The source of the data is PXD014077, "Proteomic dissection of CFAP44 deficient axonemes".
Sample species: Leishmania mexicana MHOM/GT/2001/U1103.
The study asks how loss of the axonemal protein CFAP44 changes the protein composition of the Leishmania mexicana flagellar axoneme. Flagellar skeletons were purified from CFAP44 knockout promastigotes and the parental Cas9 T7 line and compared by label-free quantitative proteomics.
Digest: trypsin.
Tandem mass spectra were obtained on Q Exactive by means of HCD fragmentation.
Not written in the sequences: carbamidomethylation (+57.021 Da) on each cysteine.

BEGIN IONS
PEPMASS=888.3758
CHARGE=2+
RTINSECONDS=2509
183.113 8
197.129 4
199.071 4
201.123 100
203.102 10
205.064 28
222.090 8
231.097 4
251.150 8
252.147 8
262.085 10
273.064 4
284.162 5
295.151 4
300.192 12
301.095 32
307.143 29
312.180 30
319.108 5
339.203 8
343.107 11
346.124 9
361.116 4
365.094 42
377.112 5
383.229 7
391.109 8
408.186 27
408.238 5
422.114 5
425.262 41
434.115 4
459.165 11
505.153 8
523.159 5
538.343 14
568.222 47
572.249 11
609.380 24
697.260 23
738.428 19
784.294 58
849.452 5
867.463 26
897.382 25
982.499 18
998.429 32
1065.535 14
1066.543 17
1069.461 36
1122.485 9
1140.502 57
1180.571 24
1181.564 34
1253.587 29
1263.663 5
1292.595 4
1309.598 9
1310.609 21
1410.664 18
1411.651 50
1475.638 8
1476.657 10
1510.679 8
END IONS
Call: M(+15.99)GCSALAATLSECTCK
Match confidence: near certain
Modified residues: oxidation on M1 | Molecular formula: C68H118N20O27S4 | Calculated monoisotopic mass: 1774.7358 Da | Precursor error: +0.7 ppm | Intensity explained: 60% | Bonds covered: 12 of 15 | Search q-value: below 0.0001 | Source protein: Paraflagellar rod component (LMXM_36_4230, E9ATK7)
Explained peaks: {"internal LS-H2O": 183.113, "internal LS": 201.123, "b2": 205.064, "internal CT": 262.085, "b3-CH4SO": 301.095, "y2": 307.143, "internal CSA": 319.108, "b3": 365.094, "internal SEC": 377.112, "y3": 408.186, "internal CTC": 422.114, "b4-H2O": 434.115, "b5-CH4SO": 459.165, "b5-H2O": 505.153, "b5": 523.159, "y4": 568.222, "b6-CH4SO": 572.249, "y5": 697.260, "y6": 784.294, "y7": 897.382, "y8": 998.429, "y9": 1069.461, "y10-H2O": 1122.485, "y10": 1140.502, "y11": 1253.587, "y13": 1411.651}